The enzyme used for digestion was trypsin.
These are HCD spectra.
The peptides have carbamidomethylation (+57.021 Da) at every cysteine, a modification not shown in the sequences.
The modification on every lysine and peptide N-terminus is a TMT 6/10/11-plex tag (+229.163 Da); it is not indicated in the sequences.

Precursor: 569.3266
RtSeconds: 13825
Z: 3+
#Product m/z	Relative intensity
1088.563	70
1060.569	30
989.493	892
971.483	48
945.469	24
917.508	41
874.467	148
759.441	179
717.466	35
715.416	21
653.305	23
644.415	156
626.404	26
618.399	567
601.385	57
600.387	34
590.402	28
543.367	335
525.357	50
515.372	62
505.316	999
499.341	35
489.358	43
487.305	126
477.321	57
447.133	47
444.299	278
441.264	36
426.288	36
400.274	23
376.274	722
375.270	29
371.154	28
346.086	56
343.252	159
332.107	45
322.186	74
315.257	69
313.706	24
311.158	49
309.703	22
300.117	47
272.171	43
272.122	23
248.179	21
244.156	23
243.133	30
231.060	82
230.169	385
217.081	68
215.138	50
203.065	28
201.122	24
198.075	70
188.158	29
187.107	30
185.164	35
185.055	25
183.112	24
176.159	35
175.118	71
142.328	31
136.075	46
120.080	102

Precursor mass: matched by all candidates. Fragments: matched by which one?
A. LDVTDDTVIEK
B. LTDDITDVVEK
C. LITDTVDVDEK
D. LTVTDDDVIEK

D
b and y ions matched in the spectrum: 8 for A, 4 for B, 3 for C and 13 for D.

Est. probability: 0.99
Labelled peaks: 376.274 = y1 | 505.316 = y2 | 618.399 = y3 | 309.703 = y3(2+) | 717.466 = y4 | 343.252 = b1 | 444.299 = b2 | 543.367 = b3 | 644.415 = b4 | 759.441 = b5 | 874.467 = b6 | 989.493 = b7 | 1088.563 = b8 | 487.305 = y2-18 | 244.156 = y2-18(2+) | 600.387 = y3-18 | 426.288 = b2-18 | 525.357 = b3-18 | 626.404 = b4-18 | 971.483 = b7-18 | 315.257 = a1 | 515.372 = a3 | 1060.569 = a8 | 183.112 = int(TV-18) | 201.122 = int(TV) | 203.065 = int(DD-28) | 215.138 = int(IE-28) | 217.081 = int(TD) | 231.060 = int(DD) | 243.133 = int(IE) | 332.107 = int(TDD) | 346.086 = int(DDD) | 447.133 = int(TDDD) | 230.169 = cleaved tag